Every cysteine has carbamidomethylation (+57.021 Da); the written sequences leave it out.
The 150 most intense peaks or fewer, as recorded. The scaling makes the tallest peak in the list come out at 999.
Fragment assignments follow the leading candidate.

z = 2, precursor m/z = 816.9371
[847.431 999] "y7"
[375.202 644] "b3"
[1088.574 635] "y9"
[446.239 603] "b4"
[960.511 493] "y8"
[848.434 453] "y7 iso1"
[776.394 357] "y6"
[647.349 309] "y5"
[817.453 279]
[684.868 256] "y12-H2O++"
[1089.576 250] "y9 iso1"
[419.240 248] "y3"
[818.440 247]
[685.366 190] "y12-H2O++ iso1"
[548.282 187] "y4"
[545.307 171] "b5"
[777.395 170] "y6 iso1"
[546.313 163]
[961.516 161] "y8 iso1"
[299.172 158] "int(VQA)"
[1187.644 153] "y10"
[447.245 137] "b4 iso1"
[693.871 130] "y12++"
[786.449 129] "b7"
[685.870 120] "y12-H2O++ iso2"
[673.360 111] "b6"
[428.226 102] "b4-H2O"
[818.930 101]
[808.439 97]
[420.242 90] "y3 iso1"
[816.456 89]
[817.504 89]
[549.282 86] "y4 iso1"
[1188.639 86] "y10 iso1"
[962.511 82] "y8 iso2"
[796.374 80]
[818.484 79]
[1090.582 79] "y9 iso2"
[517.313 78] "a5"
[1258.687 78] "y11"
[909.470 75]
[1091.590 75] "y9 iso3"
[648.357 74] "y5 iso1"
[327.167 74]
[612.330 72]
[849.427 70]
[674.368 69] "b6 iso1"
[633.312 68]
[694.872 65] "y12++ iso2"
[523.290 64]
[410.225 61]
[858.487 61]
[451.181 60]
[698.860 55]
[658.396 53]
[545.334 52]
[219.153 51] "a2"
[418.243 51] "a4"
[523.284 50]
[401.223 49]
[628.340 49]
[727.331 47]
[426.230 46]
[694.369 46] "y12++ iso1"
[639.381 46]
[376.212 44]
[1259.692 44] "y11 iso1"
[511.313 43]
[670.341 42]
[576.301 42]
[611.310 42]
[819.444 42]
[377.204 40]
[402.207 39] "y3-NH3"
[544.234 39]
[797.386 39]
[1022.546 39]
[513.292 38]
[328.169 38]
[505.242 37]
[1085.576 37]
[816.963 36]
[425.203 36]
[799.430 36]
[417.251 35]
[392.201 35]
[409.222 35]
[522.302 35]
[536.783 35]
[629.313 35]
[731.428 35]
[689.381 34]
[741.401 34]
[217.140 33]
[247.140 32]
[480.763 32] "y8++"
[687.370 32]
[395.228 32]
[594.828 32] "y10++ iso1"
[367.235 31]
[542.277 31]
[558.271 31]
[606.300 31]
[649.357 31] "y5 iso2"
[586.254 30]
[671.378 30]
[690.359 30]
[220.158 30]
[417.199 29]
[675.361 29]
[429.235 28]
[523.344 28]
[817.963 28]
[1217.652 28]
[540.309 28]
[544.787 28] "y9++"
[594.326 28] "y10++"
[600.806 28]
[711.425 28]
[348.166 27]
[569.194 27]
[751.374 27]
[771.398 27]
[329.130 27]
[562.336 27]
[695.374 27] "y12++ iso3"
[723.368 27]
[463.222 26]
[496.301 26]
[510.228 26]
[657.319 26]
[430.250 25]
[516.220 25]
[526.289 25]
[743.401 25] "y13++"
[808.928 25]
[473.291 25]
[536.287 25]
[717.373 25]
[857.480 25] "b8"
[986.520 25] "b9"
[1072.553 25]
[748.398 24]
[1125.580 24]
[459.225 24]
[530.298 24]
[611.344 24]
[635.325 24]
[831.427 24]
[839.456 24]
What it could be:
- FVQAVQIAEVEPFR	0.99
PTMs: none
Molecular formula: C76H117N19O21
Calculated monoisotopic mass: 1631.8671 Da
Precursor mass error: -4.6 ppm
Cleavages seen: 11 of 13
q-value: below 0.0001
From protein: 3-hydroxy-3-methylglutaryl coenzyme A reductase (mvaA, A0AAC9D0S1)
Position in protein: 260-273
Precursor neutral mass: 1631.860 Da
Order taken from the database: P12-R14

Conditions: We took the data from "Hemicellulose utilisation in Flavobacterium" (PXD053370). The sample was prepared from Flavobacterium sp. F52. The sample: material: whole cells; medium: minimal A medium with glucose. The proteins had been digested by trypsin. The measurements were made on Orbitrap Fusion.